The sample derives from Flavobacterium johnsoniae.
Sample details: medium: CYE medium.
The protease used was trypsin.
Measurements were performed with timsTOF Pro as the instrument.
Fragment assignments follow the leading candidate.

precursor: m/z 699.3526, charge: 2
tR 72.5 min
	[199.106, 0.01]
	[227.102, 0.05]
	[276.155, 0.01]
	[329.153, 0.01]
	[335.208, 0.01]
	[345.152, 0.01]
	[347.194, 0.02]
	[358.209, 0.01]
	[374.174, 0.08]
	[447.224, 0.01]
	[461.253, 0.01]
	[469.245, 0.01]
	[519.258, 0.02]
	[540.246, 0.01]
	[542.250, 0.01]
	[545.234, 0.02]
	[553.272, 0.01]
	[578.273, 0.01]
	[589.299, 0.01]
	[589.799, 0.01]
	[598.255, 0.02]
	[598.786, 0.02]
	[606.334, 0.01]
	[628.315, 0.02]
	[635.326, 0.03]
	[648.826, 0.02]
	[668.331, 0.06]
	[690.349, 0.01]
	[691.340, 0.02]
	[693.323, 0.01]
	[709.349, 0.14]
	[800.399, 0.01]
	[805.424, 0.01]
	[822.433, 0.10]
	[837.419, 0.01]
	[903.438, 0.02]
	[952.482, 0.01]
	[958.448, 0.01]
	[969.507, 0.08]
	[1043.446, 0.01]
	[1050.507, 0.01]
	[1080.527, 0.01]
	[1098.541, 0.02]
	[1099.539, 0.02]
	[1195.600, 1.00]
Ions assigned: y10 at 1195.600 | y6 at 709.349 | y7 at 822.433 | y8 at 969.507 | int. PE at 227.102 | y3 at 347.194 | y11^2+ at 648.826 | y9 iso1 at 1099.539 | y9 at 1098.541 | y6-18 at 691.340 | int. TP at 199.106 | y2 at 276.155 | y10-18^2+ iso1 at 589.799 | precursor-18^2+ at 690.349 | y8-17 at 952.482 | y9-18 at 1080.527 | y10-18^2+ at 589.299
Call: TTPEFLFTNAEK (confidence 99%)
Mods: none
Molecular formula: C64H96N14O21
Theoretical neutral mass: 1396.6874 Da
Intensity explained: 75%
Cleavages seen: 8 of 11
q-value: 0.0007
Protein: RagB/SusD domain protein (Fjoh_0404, A5FMX2)
Position in protein: 35-46
Protein's organism: Flavobacterium johnsoniae
Observed mass: 1396.691 Da
Specificity: one end was not made by the enzyme
Order taken from the database: F7-N9, E11-K12